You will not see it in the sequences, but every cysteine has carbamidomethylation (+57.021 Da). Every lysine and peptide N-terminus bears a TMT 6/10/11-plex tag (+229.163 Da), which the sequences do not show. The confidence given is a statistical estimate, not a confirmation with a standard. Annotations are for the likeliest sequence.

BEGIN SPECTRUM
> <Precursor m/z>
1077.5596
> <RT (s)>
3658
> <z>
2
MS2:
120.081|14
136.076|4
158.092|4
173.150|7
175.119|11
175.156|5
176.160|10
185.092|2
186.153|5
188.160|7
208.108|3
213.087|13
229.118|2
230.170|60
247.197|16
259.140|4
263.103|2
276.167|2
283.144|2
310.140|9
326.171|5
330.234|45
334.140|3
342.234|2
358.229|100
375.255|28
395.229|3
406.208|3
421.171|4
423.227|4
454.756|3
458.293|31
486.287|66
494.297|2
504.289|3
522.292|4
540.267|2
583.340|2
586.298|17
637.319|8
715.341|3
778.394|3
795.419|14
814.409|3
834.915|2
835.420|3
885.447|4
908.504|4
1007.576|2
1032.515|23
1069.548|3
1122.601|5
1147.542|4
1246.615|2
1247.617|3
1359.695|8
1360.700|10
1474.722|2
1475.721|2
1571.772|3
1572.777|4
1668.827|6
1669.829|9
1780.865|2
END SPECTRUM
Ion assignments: {"120.08": "imm(F)", "136.08": "imm(Y)", "158.09": "y1-NH3", "175.12": "y1", "185.09": "int. PD-CO", "213.09": "int. PD", "229.12": "int. DL", "230.17": "intact tag", "259.14": "y2-NH3", "263.10": "int. DF", "276.17": "y2", "310.14": "int. PPD", "326.17": "int. PDL", "330.23": "a1", "334.14": "int. DFA", "358.23": "b1", "406.21": "y3-NH3", "423.23": "int. PPDL", "458.29": "a2", "486.29": "b2", "522.29": "int. PPDLV", "540.27": "int. PDLVD", "583.34": "b3", "586.30": "y4", "637.32": "int. PPDLVD", "715.34": "y5", "778.39": "b5-NH3", "795.42": "b5", "814.41": "y6", "834.92": "y14^2+", "835.42": "y14^2+ isotope", "885.45": "y7", "908.50": "b6", "1007.58": "b7", "1032.52": "y8", "1122.60": "b8", "1147.54": "y9", "1246.62": "y10", "1247.62": "y10 isotope", "1359.70": "y11", "1360.70": "y11 isotope", "1474.72": "y12", "1475.72": "y12 isotope", "1571.77": "y13", "1572.78": "y13 isotope", "1668.83": "y14", "1669.83": "y14 isotope"}
Proposed peptide: QQPPDLVDFAVEYFTR (prob. 0.99)
Elemental formula: C97[13C]4H149N22[15N]O29
Explained intensity: 83%
Cleavages seen: 14 of 15
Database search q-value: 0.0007
From protein: cAMP-dependent protein kinase type II-alpha regulatory subunit (Prkar2a, P12367)
Location: 23-38
Taxon: Mus musculus
Stretches of unproven order: Y13-F14

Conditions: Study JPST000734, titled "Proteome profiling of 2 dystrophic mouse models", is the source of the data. Organism: Mus musculus. Sample details: strain: C57BL/6 background; material: tibialis anterior muscle; health: mixed: healthy and Duchenne muscular dystrophy models; time: 80 weeks of age; multiplexed genotypes: wild type, mdx, mdx52 (3 mice each); fraction: IEF fraction 19. Protease: trypsin. Acquisition: HCD on Q Exactive.